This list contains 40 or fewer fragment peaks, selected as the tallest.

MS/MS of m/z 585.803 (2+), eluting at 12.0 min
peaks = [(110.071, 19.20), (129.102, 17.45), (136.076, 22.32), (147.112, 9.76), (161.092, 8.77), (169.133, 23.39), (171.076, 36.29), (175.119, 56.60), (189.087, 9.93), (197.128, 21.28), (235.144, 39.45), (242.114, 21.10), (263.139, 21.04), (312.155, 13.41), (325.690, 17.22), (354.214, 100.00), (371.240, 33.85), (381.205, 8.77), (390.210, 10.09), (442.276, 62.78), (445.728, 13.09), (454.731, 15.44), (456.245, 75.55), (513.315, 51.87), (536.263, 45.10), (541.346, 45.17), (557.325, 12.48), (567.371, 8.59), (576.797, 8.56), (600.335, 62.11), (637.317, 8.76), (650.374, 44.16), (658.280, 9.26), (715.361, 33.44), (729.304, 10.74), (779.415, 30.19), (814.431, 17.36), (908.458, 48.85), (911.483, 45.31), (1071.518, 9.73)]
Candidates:
1. TSAPVDPEVQK (0.98)
Modified residues: none | Calculated monoisotopic mass: 1169.5928 Da | Share of listed intensity explained: 32% | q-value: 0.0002 | From protein: Methylmalonyl-CoA carboxytransferase (Amuc_2034, B2UP73) | Order not shown by the fragments: T1-S2, P7-Q10
Explained peaks:
ion	m/z
y1	147.112
y5	600.335
y6	715.361
y7	814.431
y8	911.483
b2	189.087
b5	456.245
y1-18	129.102
b2-18	171.076
b3-18	242.114
a2	161.092
precursor-18^2	576.797
int PVD	312.155
int PVDPEV	637.317
Probably co-isolated: VYEEHAPLGR, charge 2, m/z 585.80; its peaks: y1 175.119, b2 263.139, y4 442.276, y5 513.315, y6 650.374, b5 658.280, y7 779.415, y8 908.458, y9 1071.518

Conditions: Sample organism: Akkermansia muciniphila ATCC BAA-835. Conditions of this sample: strain: MucT (ATCC BAA-835); material: cells; medium: basal medium; treatment: vehicle control; time: 21 h. Enzyme used for proteolysis: trypsin. Recorded with HCD fragmentation (instrument: Orbitrap Exploris 480).